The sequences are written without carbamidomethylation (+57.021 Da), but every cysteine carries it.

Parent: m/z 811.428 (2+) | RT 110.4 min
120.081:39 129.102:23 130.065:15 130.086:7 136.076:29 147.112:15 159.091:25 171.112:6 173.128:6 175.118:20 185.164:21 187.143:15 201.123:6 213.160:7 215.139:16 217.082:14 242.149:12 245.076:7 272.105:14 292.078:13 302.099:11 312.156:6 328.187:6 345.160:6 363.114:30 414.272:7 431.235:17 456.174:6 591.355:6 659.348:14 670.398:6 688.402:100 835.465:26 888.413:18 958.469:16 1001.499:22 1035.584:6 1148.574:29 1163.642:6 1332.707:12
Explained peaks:
147.112  y1 +K
591.355  y5
688.402  y6 +P
835.465  y7 +F
1035.584  y9 +TV
1163.642  y11 +GA
215.139  b2 +IT
129.102  y1-H2O
130.086  y1-NH3
670.398  y6-H2O
312.156  b3-H2O
187.143  a2
302.099  int(DEG)
120.081  F immonium
Candidate: ITDEGATVFPPFSLK
Probability correct: 0.99
Formula: C76H116N16O23 | Monoisotopic mass: 1620.8399 Da | Share of listed intensity explained: 43% | Bond coverage: 7 of 14 | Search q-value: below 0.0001 | Precursor neutral mass: 1620.841 Da
Further peaks fit a co-eluting peptide: MCALFINDLDAGAGR [z=2] - y1 175.118, b2 292.078, b3 363.114, y5 431.235, y7 659.348, y9 888.413, y10 1001.499, y11 1148.574

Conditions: Sample species: Glycine max. Experimental condition: material: leaf; setting: growth chamber, vermiculite; time: 28 days after planting. Protein cleavage by trypsin. MS/MS acquired on Q Exactive HF.